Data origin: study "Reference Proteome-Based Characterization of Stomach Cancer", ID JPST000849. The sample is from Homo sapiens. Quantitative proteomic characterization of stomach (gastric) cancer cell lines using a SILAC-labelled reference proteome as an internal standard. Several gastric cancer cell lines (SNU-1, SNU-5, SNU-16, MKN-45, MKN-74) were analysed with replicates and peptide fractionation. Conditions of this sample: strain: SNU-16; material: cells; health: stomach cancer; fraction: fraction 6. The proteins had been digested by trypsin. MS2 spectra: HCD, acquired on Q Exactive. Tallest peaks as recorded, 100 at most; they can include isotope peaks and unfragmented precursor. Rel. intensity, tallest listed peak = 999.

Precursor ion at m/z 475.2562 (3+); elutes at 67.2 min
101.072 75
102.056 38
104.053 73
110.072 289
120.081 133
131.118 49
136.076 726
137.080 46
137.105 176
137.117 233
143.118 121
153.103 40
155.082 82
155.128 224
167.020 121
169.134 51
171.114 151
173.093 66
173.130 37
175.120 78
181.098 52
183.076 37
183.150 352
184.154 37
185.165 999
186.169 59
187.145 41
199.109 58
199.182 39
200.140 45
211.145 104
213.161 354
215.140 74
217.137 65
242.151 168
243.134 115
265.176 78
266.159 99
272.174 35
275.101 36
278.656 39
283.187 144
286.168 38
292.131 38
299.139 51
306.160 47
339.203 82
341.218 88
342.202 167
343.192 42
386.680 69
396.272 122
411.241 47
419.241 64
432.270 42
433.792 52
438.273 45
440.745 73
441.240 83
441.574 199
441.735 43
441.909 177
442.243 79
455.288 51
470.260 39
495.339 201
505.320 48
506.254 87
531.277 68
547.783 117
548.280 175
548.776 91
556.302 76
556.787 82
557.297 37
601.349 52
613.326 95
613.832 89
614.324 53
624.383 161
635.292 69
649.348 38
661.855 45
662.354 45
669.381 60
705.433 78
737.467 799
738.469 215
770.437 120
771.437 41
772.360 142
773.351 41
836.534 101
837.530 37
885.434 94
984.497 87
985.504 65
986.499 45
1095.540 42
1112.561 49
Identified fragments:
imm Q	101.072
imm E	102.056
imm M	104.053
imm H	110.072
imm Y	136.076
imm Y 13C	137.080
y1-H2O	137.117
y1	155.128
a2	171.114
b2-H2O	181.098
b2	199.109
y2	286.168
int PIQ	339.203
int IQV	341.218
y3	343.192
y6++	386.680
int PIQV	438.273
y11+++	441.574
y11+++ 13C	441.909
y11+++ 13C2	442.243
y4	506.254
y9-H2O++	547.783
y9-NH3++	548.280
y9++	556.787
y10++	613.326
y10++ 13C	613.832
y5	635.292
y11++	661.855
y11++ 13C	662.354
y6	772.360
y7	885.434
y8	984.497
y8 13C	985.504
y8 13C2	986.499
y9-NH3	1095.540
y9	1112.561
Ranked matches:
- TPIQVLHEYGMK[+8.0142]: confident
PTMs: a heavy SILAC label on K12; Precursor error: +3.3 ppm; Share of listed intensity explained: 37%; Backbone bonds with an ion: 11 of 11; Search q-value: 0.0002; From protein: Interferon-inducible double-stranded RNA-dependent protein kinase activator A (PRKRA, O75569); Protein positions: 34-45